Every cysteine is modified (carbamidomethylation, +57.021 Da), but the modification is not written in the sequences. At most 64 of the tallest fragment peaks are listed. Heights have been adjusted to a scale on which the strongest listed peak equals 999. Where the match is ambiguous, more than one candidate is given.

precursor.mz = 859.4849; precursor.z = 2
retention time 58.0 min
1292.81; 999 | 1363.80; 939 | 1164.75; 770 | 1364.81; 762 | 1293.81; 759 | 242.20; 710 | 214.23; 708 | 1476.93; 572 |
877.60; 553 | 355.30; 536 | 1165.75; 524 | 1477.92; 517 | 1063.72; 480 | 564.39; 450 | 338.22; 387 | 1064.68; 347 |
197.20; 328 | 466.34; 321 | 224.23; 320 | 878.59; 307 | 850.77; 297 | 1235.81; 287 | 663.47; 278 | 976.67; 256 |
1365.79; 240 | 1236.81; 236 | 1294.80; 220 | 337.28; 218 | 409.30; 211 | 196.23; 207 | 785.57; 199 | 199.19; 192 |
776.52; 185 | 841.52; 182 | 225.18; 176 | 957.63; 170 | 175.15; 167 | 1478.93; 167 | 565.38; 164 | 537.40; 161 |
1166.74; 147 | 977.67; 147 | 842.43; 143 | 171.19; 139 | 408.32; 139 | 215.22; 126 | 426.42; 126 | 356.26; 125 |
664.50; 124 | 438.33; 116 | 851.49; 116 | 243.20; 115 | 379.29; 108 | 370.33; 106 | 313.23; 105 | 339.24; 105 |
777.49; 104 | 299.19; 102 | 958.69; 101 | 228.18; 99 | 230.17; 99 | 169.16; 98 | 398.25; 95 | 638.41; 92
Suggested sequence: QLLAGATSVTLVGQGFR (confidence 0.99)
Chemical formula: C76H128N22O23 | Theoretical neutral mass: 1716.9523 Da | Precursor error: +1.7 ppm
Assignments:
- y13+, 1292.81
- y14+, 1363.80
- y11+, 1164.75
- y14+ M+1, 1364.81
- y13+ M+1, 1293.81
- b2+, 242.20
- a2+, 214.23
- y15+, 1476.93
- y8+, 877.60
- b3+, 355.30
- y11+ M+1, 1165.75
- y15+ M+1, 1477.92
- y10+, 1063.72
- y5+, 564.39
- b3-NH3+, 338.22
- y10+ M+1, 1064.68
- b5-NH3+, 466.34
- b2-H2O+, 224.23
- y8+ M+1, 878.59
- precursor-H2O++, 850.77
- y12+, 1235.81
- y6+, 663.47
- y9+, 976.67
- y12+ M+1, 1236.81
- b3-H2O+, 337.28
- b4-NH3+, 409.30
- y7+, 776.52
- b9+, 841.52
- y1+, 175.15
- y5+ M+1, 565.38
- b6-NH3+, 537.40
- y9+ M+1, 977.67
- b4-H2O+, 408.32
- b4+, 426.42
- b3+ M+1, 356.26
- y6+ M+1, 664.50
- y3+, 379.29
- y7+ M+1, 777.49
- b7-NH3+, 638.41

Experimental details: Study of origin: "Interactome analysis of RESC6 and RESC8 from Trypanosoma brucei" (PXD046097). Organism of origin: Trypanosoma brucei. Protein digestion was performed with trypsin. Setup: Orbitrap Fusion Lumos, HCD. Fragments were measured at unit resolution, so match them within 0.5 m/z.